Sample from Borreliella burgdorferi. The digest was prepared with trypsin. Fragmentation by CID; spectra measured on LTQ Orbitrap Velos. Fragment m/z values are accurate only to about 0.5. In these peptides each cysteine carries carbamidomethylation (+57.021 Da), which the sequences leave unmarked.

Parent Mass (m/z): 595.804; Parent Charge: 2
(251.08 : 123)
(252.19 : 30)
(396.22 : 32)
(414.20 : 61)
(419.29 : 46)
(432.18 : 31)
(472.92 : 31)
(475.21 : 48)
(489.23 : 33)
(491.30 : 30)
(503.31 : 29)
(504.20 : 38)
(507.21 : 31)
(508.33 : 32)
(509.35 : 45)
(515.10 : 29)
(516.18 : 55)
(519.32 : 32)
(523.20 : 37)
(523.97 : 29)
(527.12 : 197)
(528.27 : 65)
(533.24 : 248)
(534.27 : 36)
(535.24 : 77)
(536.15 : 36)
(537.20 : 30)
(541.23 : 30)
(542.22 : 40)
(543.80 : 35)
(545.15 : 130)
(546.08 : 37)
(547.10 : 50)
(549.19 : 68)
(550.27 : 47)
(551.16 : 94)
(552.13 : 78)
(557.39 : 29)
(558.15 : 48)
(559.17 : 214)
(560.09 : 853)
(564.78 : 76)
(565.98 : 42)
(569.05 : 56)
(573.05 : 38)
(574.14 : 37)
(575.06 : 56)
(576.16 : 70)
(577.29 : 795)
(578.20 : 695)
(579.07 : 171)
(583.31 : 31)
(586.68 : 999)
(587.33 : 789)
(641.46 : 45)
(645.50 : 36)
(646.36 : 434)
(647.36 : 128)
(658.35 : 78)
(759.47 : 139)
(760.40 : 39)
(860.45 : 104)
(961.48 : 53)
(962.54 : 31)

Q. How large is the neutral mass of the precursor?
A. Multiplying (m/z − 1.00728) by 2 gives a neutral mass of 1189.593 Da.

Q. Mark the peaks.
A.
586.68: precursor-H2O²⁺
646.36: y6
533.24: y5
527.12: b5-H2O
759.47: y7
545.15: b5
647.36: y6 13C
860.45: y8
658.35: b6
414.20: b4-H2O
961.48: y9
419.29: y4
760.40: y7 13C
546.08: b5 13C
534.27: y5 13C
962.54: y9 13C
432.18: b4

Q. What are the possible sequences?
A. DNTTIINTGNK (confidence 99%)